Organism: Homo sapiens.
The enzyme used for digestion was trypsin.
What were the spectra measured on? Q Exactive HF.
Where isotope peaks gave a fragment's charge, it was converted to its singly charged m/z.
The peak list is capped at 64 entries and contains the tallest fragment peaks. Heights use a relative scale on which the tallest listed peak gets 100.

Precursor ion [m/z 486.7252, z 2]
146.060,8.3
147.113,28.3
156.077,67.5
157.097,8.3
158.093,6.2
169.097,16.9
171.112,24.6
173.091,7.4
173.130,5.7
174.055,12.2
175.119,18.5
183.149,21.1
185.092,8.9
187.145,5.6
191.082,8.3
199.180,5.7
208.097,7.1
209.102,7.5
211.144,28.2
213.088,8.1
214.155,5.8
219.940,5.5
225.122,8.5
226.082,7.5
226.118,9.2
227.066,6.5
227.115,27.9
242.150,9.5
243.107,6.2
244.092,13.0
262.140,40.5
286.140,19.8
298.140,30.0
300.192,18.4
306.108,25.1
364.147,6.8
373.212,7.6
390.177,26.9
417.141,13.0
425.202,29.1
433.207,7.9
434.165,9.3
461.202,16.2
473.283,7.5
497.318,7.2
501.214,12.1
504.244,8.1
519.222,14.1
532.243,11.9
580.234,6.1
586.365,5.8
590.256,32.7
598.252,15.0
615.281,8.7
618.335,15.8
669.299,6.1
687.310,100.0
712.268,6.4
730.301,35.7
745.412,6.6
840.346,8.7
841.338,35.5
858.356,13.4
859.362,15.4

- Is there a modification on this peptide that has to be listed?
  The answer is no.

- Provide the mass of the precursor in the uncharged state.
  The m/z less the proton mass (1.00728), all multiplied by 2, is 971.436 Da.

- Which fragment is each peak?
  {"y6": 687.310, "y1": 156.077, "y5": 590.256, "internal PAE": 298.140, "y2": 227.115, "y3": 390.177, "b2": 171.112, "b3": 286.140, "internal PAEY": 461.202, "y8": 859.362, "y4": 519.222, "y4-18": 501.214, "internal PAEYA": 532.243, "y2-18": 209.102, "y6-18": 669.299}

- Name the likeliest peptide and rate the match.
  LGDPAEYAH 0.99

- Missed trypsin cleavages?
  No, none.